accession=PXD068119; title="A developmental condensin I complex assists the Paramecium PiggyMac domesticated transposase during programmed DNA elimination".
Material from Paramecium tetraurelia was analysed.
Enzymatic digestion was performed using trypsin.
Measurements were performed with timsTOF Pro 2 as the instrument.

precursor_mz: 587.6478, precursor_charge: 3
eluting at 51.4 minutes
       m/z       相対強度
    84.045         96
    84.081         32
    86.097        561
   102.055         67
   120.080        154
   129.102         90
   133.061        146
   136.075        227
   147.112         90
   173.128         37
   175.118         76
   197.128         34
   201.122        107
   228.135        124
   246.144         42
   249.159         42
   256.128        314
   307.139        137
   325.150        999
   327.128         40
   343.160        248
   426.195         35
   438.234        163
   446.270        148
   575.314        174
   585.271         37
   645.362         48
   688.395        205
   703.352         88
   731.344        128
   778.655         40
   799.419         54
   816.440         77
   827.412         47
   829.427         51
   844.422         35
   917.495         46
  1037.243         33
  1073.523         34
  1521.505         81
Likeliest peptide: YDRPQALTQLETGLR
Posterior probability: 90%
Modifications: none; Calculated mass: 1759.9217 Da; Mass error: -0.1 ppm; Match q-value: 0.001; From protein: Uncharacterized protein (GSPATT00001745001, A0D6N7); Residues: 67-81; Taxon: Paramecium tetraurelia; Precursor neutral mass: 1759.922 Da
Fragment ions: 86.097 = immonium L/I, 136.075 = immonium Y, 688.395 = y(6), 575.314 = y(5), 446.270 = y(4), 731.344 = b(6), 84.045 = immonium E-H2O, 703.352 = a(6), 816.440 = y(7), 175.118 = y(1), 102.055 = immonium E, 799.419 = y(7)-NH3, 827.412 = b(7)-NH3, 917.495 = y(8), 844.422 = b(7), 1073.523 = b(9)